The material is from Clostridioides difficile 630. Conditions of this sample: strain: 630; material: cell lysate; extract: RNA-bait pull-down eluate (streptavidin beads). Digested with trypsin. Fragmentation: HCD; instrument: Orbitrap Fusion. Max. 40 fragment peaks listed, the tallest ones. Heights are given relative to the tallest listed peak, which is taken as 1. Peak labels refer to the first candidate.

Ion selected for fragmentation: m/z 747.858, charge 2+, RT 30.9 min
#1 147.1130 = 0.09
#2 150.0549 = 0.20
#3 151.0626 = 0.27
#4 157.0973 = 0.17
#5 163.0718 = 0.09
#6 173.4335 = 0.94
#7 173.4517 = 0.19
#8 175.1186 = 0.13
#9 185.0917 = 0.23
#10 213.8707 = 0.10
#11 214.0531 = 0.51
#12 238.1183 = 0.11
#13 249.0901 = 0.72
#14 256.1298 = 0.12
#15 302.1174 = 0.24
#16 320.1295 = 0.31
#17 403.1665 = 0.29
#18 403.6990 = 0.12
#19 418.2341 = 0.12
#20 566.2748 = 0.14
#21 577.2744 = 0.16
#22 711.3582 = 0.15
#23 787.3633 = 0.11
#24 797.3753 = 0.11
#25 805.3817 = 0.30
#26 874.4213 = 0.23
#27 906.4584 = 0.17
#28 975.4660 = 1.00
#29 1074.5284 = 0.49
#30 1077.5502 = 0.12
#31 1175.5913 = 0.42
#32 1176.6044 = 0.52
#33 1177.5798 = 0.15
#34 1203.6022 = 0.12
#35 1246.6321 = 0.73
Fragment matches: 175.1186 y1, 711.3582 y5, 874.4213 y6, 975.4660 y7, 1074.5284 y8, 1175.5913 y9, 1246.6321 y10, 249.0901 b2, 320.1295 b3, 566.2748 y4-NH3, 185.0917 b2-CH4SO, 256.1298 b3-CH4SO, 302.1174 b3-H2O, 403.1665 b4-H2O, 1176.6044 y9 isotope
First choice: TM(+15.99)ATVTYQNFFR (99%)
Mods: oxidation on M2 | Elemental formula: C67H99N17O20S | Cleavages seen: 7 of 11 | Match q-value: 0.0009 | Protein: Protein translocase subunit SecA 2 (secA2, Q183M9) | Residues: 350-361 | Protein's organism: Clostridioides difficile | Precursor neutral mass: 1493.701 Da | Order not shown by the fragments: T1-M2, Q8-F11